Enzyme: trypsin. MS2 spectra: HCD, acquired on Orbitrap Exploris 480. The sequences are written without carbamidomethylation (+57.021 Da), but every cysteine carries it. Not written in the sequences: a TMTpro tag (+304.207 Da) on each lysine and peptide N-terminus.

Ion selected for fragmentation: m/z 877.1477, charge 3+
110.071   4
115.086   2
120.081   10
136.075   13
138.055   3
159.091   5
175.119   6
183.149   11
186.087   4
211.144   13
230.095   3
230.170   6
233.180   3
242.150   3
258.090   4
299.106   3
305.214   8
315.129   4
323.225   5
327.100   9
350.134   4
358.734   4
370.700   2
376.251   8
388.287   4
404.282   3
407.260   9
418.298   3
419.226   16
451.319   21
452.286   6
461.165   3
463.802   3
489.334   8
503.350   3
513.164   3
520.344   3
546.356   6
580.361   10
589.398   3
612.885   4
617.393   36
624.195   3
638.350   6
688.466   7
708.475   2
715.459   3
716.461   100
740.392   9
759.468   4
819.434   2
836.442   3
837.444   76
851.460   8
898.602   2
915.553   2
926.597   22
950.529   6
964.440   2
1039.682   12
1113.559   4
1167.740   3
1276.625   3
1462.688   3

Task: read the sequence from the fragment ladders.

Neutral mass 2628.421 Da (precursor m/z 877.1477, 3+).

y series | from C-terminus | start H2O + H+ (19.018):
y1 451.319: +432.301 = K(+304.21)
y2 580.361: +129.042 = E
y3 740.392: +160.031 = C(+57.02)
y4 837.444: +97.052 = P
y5 950.529: +113.085 = L/I
y6 1113.559: +163.030 = M(+31.99)
y7 1276.625: +163.066 = Y
y(n) 1462.688: +186.063 = a gap that could be W, or A + D, or E + G
Intact peptide (MH+) less the final y ion: 1166.74 = a gap, left open

Starting from a proton (1.007), the b series reads from the N-terminus:
b1 376.251: +375.244 = A with the terminal +304.21
b2 489.334: +113.083 = L/I
b3 546.356: +57.022 = G
b4 617.393: +71.037 = A
b5 716.461: +99.068 = V
b7 926.597: +210.136 = a gap that could be L/I + P
b8 1039.682: +113.085 = L/I
b9 1167.740: +128.058 = Q

Together the steps give ALGAV<210.136>LQ<186.063>YM(diox)LPCEK, with each open stretch written as its mass. L = Leu or Ile.

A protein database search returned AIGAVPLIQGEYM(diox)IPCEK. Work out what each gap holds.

Gap 210.136 -> PL (210.137)
Gap 186.063 -> GE (186.064)
Total: 2628.415 Da calculated, 2628.421 Da from the precursor.

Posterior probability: 90%
Fragment assignments:
imm(Y): 136.075
int PL-CO: 183.149
int QG: 186.087
int PL: 211.144
int PC-CO: 230.095
int IQ: 242.150
int PC: 258.090
int YM(diox)-CO: 299.106
intact tag: 305.214
int QGE: 315.129
int YM(diox): 327.100
int GEY: 350.134
y3²⁺: 370.700
b1: 376.251
y4²⁺: 419.226
y1: 451.319
int PLIQ: 452.286
b2: 489.334
int GEYM(diox): 513.164
b3: 546.356
y2: 580.361
a4: 589.398
b4: 617.393
int PLIQGE: 638.350
a5: 688.466
b5: 716.461
y3: 740.392
y4-H2O: 819.434
y4: 837.444
a7: 898.602
b7: 926.597
y5: 950.529
b8: 1039.682
y6: 1113.559
b9: 1167.740
y7: 1276.625
y9: 1462.688